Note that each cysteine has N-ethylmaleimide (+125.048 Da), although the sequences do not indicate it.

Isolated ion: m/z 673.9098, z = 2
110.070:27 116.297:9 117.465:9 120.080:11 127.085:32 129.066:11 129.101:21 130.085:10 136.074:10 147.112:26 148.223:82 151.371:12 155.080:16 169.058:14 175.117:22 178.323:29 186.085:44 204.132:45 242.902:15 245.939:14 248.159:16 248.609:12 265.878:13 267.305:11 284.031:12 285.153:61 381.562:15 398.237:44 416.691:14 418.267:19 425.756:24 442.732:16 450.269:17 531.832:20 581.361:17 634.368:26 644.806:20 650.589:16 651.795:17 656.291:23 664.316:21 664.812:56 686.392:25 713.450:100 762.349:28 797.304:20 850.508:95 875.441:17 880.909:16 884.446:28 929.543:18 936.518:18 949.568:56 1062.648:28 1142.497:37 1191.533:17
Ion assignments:
ion	m/z
y1 +K	147.112
y2 +T	248.159
y4 +GL	418.267
y7 +PVV	713.450
y8 +H	850.508
y8(2+)	425.756
y9 +V	949.568
y10 +L	1062.648
y10(2+)	531.832
y11(2+) +V	581.361
b2 +AN	186.085
b3 +V	285.153
b4 +L	398.237
b6 +VH	634.368
b9 +PVV	929.543
y1-H2O	129.101
y1-NH3	130.085
b2-NH3	169.058
imm(H)	110.070
Match: ANVLVHPVVGLTK
Conf.: near certain, 99%
Modified residues: none; Chemical formula: C62H107N17O16; Monoisotopic mass: 1345.8082 Da; Intensity explained: 46%; Bonds covered: 8 of 12; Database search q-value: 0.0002; Neutral mass: 1345.805 Da

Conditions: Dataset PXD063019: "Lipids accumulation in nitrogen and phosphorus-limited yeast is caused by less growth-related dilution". Species in the dataset: Yarrowia lipolytica and Rhodotorula toruloides. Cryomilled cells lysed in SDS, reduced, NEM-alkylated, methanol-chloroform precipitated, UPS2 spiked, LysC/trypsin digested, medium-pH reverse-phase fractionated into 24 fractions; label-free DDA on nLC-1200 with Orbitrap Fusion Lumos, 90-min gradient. Recorded for this sample: strain: IFO0880; material: cells; method: label-free data-dependent acquisition, Orbitrap Fusion Lumos. Digestion: trypsin. Fragmentation: HCD.